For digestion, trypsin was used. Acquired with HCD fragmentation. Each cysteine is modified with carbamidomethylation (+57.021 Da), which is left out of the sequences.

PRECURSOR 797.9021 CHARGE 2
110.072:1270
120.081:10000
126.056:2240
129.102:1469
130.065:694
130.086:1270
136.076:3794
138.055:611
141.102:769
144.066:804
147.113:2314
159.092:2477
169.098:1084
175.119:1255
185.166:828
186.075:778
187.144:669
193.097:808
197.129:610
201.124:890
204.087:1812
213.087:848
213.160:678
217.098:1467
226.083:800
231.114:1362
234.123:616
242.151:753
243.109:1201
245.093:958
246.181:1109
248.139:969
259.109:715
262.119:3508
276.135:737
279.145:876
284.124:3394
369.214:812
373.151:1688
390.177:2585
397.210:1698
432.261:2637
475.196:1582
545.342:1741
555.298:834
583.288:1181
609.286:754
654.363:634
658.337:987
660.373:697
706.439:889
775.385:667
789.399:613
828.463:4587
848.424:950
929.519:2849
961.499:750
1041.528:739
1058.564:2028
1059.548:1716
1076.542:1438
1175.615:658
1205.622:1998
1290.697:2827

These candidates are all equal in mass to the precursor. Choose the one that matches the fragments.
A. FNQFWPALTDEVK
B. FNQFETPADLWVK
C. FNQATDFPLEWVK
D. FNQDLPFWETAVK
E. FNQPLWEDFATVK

Result: B, FNQFETPADLWVK. b and y ions matched to peaks: 6 for A, 10 for B, 6 for C, 5 for D and 5 for E.

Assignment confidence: 0.99
What each peak is:
| m/z | ion |
|---|---|
| 147.113 | y1 |
| 246.181 | y2 |
| 432.261 | y3 |
| 545.342 | y4 |
| 660.373 | y5 |
| 828.463 | y7 |
| 929.519 | y8 |
| 1205.622 | y10 |
| 262.119 | b2 |
| 390.177 | b3 |
| 129.102 | y1-H2O |
| 130.086 | y1-NH3 |
| 1041.528 | y9-NH3 |
| 658.337 | y11-H2O^2 |
| 245.093 | b2-NH3 |
| 373.151 | b3-NH3 |
| 234.123 | a2 |
| 141.102 | int(PA-CO) |
| 169.098 | int(PA) |
| 243.109 | int(NQ) |
| 248.139 | int(QF-CO) |
| 276.135 | int(QF) |
| 284.124 | int(PAD) |
| 397.210 | int(PADL) |
| 583.288 | int(PADLW) |
| 120.081 | imm(F) |
| 159.092 | imm(W) |